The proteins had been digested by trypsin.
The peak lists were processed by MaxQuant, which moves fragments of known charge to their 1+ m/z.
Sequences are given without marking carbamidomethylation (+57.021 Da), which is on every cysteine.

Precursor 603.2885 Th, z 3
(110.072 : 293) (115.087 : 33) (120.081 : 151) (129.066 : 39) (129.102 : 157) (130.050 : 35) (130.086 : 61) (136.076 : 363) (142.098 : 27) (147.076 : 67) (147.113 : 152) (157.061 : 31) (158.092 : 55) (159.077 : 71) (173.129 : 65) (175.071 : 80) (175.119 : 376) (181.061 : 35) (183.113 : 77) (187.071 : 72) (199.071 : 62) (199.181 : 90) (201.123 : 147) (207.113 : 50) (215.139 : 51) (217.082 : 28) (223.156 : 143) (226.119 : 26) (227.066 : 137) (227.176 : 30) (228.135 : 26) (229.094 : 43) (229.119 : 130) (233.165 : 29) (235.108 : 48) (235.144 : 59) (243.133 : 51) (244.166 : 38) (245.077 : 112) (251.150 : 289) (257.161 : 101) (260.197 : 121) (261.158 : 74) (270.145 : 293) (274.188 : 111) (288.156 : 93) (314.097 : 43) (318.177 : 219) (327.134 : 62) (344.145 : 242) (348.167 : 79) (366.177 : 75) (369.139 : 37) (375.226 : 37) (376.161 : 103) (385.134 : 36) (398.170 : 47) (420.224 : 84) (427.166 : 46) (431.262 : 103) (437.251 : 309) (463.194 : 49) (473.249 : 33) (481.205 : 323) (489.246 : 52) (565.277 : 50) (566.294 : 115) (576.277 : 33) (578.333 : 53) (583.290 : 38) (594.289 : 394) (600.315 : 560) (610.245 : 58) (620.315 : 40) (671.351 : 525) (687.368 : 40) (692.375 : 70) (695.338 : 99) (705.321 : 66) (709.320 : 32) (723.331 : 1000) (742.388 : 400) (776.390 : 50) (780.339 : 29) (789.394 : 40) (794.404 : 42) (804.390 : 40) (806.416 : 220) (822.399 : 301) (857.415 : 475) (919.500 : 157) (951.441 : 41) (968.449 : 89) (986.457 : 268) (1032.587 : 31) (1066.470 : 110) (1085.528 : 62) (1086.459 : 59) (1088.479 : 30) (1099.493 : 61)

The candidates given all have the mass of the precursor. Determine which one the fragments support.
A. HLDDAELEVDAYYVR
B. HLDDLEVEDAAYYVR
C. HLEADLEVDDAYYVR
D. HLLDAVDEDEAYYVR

B; HLDDLEVEDAAYYVR.

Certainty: confident, 99%
Explained peaks: 110.072 (imm(H)) | 136.076 (imm(Y)) | 158.092 (y1-NH3) | 159.077 (internal DA-CO) | 175.119 (y1) | 187.071 (internal DA) | 201.123 (internal LD-CO) | 207.113 (internal AY-CO) | 215.139 (internal LE-CO) | 217.082 (internal ED-CO) | 223.156 (a2) | 227.066 (internal ED-H2O) | 229.119 (internal LD) | 235.108 (internal AY) | 243.133 (internal LE) | 245.077 (internal ED) | 251.150 (b2) | 257.161 (y2-NH3) | 274.188 (y2) | 327.134 (internal YY) | 344.145 (internal LDD) | 348.167 (b3-H2O) | 366.177 (b3) | 398.170 (internal AYY) | 420.224 (y3-NH3) | 437.251 (y3) | 463.194 (b4-H2O) | 481.205 (b4) | 566.294 (a5) | 576.277 (b5-H2O) | 583.290 (y4-NH3) | 594.289 (b5) | 600.315 (y4) | 671.351 (y5) | 695.338 (a6) | 705.321 (b6-H2O) | 723.331 (b6) | 742.388 (y6) | 794.404 (a7) | 804.390 (b7-H2O) | 822.399 (b7) | 857.415 (y7) | 951.441 (b8) | 968.449 (y8-H2O) | 986.457 (y8) | 1066.470 (b9) | 1085.528 (y9)